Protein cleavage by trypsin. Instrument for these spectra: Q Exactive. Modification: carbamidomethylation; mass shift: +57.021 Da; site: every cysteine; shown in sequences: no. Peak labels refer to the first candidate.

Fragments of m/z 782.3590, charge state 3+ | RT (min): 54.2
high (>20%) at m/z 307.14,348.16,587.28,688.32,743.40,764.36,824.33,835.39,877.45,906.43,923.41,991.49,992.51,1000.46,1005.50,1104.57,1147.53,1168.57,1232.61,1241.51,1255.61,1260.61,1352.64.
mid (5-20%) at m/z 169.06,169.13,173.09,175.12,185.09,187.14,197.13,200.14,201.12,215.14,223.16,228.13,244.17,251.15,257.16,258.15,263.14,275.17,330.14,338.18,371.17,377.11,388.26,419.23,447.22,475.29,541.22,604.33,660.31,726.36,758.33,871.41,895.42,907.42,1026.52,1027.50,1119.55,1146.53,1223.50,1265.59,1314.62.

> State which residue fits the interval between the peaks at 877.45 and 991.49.
The peaks are 114.04 apart, matching asparagine (N) with residue mass 114.04.

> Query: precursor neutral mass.
M = (m/z − 1.00728) × 3 = 2344.055 Da.

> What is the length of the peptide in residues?
It contains 21 residues.

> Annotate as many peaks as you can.
b2-NH3 = 169.06; y2-H2O = 257.16; y2-NH3 = 258.15; y2 = 275.17; b7^2 = 348.16; int. CES = 377.11; y3 = 388.26; y4 = 475.29; b5 = 541.22; y5 = 604.33; y6 = 764.36; b8 = 824.33; y7 = 877.45; b9 = 923.41; y8 = 991.49; y9 = 1104.57; b12-H2O = 1223.50; b12 = 1241.51

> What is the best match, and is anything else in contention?
1. GQMSHPGEVCSALNLCESLQK, 99%

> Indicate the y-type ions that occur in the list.
y2, y3, y4, y5, y6, y7, y8 and y9.

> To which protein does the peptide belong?
Prosaposin (PSAP, A0AC11C3C5), residues 123 to 143; it is shared, with other genes numbering 1.

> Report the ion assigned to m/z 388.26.
The annotation at m/z 388.26 is y3, which stands for the last 3 residues (LQK), charge 1+.